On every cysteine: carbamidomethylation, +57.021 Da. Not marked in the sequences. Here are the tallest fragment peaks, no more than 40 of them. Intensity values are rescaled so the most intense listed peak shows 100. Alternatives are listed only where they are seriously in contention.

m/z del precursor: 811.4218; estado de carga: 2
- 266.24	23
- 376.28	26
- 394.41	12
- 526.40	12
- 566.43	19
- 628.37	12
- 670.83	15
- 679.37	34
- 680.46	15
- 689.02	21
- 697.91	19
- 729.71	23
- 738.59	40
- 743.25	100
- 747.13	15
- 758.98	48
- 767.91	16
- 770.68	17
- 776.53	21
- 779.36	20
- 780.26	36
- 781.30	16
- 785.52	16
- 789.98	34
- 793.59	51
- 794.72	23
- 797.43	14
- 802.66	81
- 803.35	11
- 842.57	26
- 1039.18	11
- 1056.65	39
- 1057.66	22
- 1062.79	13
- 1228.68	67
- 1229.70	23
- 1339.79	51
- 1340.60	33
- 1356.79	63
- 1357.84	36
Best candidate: HKQGDYITGTFQVK
ID confidence: secure
Elemental formula: C73H112N20O22
Intensity explained: 61%
Backbone bonds with an ion: 8 of 13
Precursor neutral mass: 1620.829 Da
Stretches of unproven order: G4-D5, Y6-I7, G9-Q12
Interpreted peaks:
- 266.24	23 = b2
- 376.28	26 = b3-H2O
- 394.41	12 = b3
- 526.40	12 = ?
- 566.43	19 = b5
- 628.37	12 = ?
- 670.83	15 = ?
- 679.37	34 = y6
- 680.46	15 = y6 13C
- 689.02	21 = b12(2+)
- 697.91	19 = ?
- 729.71	23 = ?
- 738.59	40 = b13(2+)
- 743.25	100 = y13(2+)
- 747.13	15 = ?
- 758.98	48 = ?
- 767.91	16 = ?
- 770.68	17 = ?
- 776.53	21 = ?
- 779.36	20 = ?
- 780.26	36 = y7
- 781.30	16 = y7 13C
- 785.52	16 = ?
- 789.98	34 = ?
- 793.59	51 = ?
- 794.72	23 = ?
- 797.43	14 = ?
- 802.66	81 = prec-H2O(2+)
- 803.35	11 = prec-NH3(2+)
- 842.57	26 = b7
- 1039.18	11 = ?
- 1056.65	39 = y9
- 1057.66	22 = y9 13C
- 1062.79	13 = ?
- 1228.68	67 = y11
- 1229.70	23 = y11 13C
- 1339.79	51 = ?
- 1340.60	33 = ?
- 1356.79	63 = y12
- 1357.84	36 = y12 13C

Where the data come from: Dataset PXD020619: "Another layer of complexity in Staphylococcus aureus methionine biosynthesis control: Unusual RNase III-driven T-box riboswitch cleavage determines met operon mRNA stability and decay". The origin of the sample is Staphylococcus aureus subsp. aureus str. Newman. The digestion used trypsin. Peptides were fragmented with CID. Fragment masses are of low resolution, good to about 0.5 m/z.